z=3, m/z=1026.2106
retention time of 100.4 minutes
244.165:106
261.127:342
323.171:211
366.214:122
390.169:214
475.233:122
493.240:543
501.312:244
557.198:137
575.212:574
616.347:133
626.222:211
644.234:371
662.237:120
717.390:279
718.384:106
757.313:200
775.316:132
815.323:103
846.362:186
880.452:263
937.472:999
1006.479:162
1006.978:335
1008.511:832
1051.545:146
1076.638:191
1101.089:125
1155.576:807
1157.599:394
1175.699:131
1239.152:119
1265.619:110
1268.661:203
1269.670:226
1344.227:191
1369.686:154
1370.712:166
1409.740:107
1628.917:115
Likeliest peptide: LM[+15.9949]EPIYLVEIQCPEQVVGGIYGVLNRK
Certainty: probable, 90%
Modified residues: oxidation on M2 | Chemical formula: C139H226N34O40S2 | Error: -1.2 ppm | Backbone bonds with an ion: 8 of 26 | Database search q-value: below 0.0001 | Organism: Homo sapiens | Stretches of unproven order: L1-M2, P4-I5, Y6-L7, E9-C12, P13-V16, G18-K27
Explained peaks:
261.127	b2+
390.169	b3+
1051.545	y19++
1076.638	y10+
1101.089	y20++
1175.699	y11+
1239.152	y22++
1344.227	y24++
1628.917	y15+

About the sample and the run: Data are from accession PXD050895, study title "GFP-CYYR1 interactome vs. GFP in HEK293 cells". The sample is from Homo sapiens. Sample details: strain: HEK293; material: cell lysate; extract: GFP-Trap affinity pull-down. Digestion enzyme: trypsin. Note that the data were acquired on Q Exactive HF-X with HCD fragmentation.